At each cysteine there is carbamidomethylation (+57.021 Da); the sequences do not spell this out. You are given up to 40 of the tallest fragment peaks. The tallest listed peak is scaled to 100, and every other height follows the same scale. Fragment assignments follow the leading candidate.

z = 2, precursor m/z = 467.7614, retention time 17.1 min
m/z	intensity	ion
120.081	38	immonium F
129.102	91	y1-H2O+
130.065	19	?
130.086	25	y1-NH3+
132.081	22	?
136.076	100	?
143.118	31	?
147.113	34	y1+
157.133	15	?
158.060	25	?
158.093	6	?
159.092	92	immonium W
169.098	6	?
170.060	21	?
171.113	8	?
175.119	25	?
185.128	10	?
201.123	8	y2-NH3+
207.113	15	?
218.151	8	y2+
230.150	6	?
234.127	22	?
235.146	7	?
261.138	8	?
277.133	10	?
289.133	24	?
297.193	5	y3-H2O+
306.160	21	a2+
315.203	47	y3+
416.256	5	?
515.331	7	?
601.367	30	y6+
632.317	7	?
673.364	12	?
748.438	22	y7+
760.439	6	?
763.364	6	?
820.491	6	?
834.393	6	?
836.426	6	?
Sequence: WFGTKPAK
Confidence in the match: 99%
Next best: none found
Modified residues: none; Monoisotopic mass: 933.5072 Da; Matched intensity: 49%; Neutral mass: 933.508 Da

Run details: Digested with trypsin. MS/MS on Q Exactive HF, fragmentation by HCD.